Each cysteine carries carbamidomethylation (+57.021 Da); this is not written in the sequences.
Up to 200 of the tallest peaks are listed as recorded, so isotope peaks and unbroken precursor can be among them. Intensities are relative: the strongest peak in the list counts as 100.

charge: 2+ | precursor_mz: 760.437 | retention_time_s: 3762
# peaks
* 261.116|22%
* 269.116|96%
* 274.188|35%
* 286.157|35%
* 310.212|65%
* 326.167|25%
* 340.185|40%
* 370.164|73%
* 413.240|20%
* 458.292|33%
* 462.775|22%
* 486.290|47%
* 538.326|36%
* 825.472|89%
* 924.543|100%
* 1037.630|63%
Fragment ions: 269.116 -> y_2 +SY; 370.164 -> y_3 +T; 486.290 -> b_4; 825.472 -> b_7 +PLE; 413.240 -> b_7 2+; 924.543 -> b_8 +V; 462.775 -> b_8 2+; 1037.630 -> b_9 +I; 458.292 -> a_4
Top hit: RVVMPLEVILTSY, confident, 99%
Explained intensity: 68%; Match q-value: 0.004; Measured neutral mass: 1518.859 Da; Peptide ends: one end was not made by the enzyme; Residues whose order the peaks leave open: R1-M4, P5-E7, S12-Y13

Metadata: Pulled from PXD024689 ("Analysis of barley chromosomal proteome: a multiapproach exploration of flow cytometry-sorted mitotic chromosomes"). The origin of the sample is Hordeum vulgare. Formaldehyde-fixed flow-sorted chromosomes were decrosslinked by heat, DNA digested by nuclease, proteins digested with trypsin in-gel or in-solution, peptides fractionated by SCX or reversed-phase microgradient, then nanoLC-MS/MS on a maXis UHR-Q-TOF, top-5 data-dependent CID. Sample details: strain: Morex. Protease for the digest: trypsin. Mass spectrometer: maXis.